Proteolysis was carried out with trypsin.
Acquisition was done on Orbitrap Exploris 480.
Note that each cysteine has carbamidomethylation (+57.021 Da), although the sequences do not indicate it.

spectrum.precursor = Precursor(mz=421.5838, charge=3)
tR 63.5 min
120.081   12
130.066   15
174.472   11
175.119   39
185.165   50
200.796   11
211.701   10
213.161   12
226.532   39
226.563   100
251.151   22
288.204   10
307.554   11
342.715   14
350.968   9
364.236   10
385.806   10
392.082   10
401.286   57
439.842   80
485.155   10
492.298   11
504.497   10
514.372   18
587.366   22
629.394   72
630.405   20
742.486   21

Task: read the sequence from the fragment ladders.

The neutral mass calculated from the precursor m/z 421.5838 and charge 3+ is 1261.730 Da.

y ladder as read from the C-terminus, with water plus a proton (19.018) as the base:
y1 175.119: +156.101 = R
y2 288.204: +113.085 = L/I
y3 401.286: +113.082 = L/I
y4 587.366: +186.080 = W
Gap between the last y ion and the whole peptide (MH+): 675.37 = residues not identified by this step

b ladder, read from the N-terminal end, beginning with a proton (1.007):
b2 251.151: +250.144 = a gap consistent with H + L/I
b3 364.236: +113.085 = L/I
b4 492.298: +128.062 = Q

b 492.298 plus y 587.366 differs from the neutral mass plus two protons by 184.08 = a gap consistent with P + S

The steps fix <250.144>LQ<184.08>WLLR, where a mass stands for residues that they leave open. L stands for leucine or isoleucine, which have the same mass.

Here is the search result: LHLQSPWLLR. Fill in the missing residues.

LH accounts for the 250.144 gap (calc. 250.143).
SP accounts for the 184.08 gap (calc. 184.085).
Whole peptide: calculated 1261.730 Da, measured 1261.730.

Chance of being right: 99%
Fragment matches: 175.119 = y1; 251.151 = b2; 288.204 = y2; 342.715 = y5^2+; 364.236 = b3; 401.286 = y3; 492.298 = b4; 587.366 = y4